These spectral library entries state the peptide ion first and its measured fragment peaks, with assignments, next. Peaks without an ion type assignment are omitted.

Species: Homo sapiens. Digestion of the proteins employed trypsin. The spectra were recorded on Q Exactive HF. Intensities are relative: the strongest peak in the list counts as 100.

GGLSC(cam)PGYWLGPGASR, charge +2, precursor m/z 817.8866
175.118	16	y1
201.122	12	internal-LS
226.119	8	internal-PGA
228.132	11	b3
297.154	12	b4-H2O
315.165	12	b4
345.124	8	internal-SC(cam)P
487.266	20	y5
544.291	43	y6
657.360	22	y7
843.443	28	y8
1063.530	9	y10
1160.584	100	y11
1320.604	13	y12
Reliability: 0.90

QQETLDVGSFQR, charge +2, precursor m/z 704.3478
157.097	17	internal-VG
175.118	32	y1
213.087	14	internal-ET-H2O
231.098	13	internal-ET
239.114	44	b2-H2O
240.096	68	b2-NH3
257.124	13	b2
286.149	11	y2-NH3
368.155	18	b3-H2O
369.143	20	b3-NH3
470.191	24	b4-NH3
537.269	14	y4
594.295	78	y5
693.364	100	y6
695.346	51	p-H2O^2
697.318	17	b6-H2O
808.399	94	y7
921.482	37	y8
1022.543	46	y9
1151.562	50	y10
Reliability: 0.99